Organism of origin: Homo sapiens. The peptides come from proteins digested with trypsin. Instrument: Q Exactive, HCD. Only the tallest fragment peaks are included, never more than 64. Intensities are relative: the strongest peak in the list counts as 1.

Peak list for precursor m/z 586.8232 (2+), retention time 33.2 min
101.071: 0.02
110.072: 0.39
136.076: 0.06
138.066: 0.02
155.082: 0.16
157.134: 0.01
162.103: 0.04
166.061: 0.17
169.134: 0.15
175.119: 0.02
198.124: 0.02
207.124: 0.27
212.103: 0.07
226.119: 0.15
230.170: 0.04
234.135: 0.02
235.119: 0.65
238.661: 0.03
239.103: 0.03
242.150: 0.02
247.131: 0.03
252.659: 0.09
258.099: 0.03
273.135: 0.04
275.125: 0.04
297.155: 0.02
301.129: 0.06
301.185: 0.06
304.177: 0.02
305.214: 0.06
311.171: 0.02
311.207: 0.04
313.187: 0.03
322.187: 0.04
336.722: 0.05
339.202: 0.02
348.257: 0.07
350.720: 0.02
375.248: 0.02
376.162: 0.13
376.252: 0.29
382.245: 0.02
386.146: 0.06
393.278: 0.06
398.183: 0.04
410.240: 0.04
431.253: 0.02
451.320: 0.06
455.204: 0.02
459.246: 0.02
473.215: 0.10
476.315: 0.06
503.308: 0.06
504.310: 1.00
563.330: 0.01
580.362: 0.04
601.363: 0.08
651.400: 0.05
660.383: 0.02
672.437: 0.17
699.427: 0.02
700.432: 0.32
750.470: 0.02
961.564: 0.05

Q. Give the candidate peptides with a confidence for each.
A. {"(tmtpro)-AQPVPHYG": "confident"}

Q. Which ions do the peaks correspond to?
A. imm(Q) at 101.07 | imm(H) at 110.07 | imm(Y) at 136.08 | internal-QP-CO at 198.12 | internal-PH-CO at 207.12 | internal-QP at 226.12 | internal-PH at 235.12 | y2 at 239.10 | internal-HY-CO at 273.14 | internal-HY at 301.13 | cleaved tag at 305.21 | a1 at 348.26 | y3 at 376.16 | b1 at 376.25 | internal-PHY at 398.18 | y4-H2O at 455.20 | y4 at 473.22 | a2 at 476.32 | b2 at 504.31 | b3 at 601.36 | a4 at 672.44 | b4 at 700.43

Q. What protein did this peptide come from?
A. Targeting protein for Xklp2 (TPX2, Q9ULW0), residues 513 to 520.

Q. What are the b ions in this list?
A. b1, b2, b3 and b4.

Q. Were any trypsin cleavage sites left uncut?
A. Zero.

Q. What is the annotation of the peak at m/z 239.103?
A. The peak at m/z 239.103 is y2: the last 2 residues (YG), charge 1+.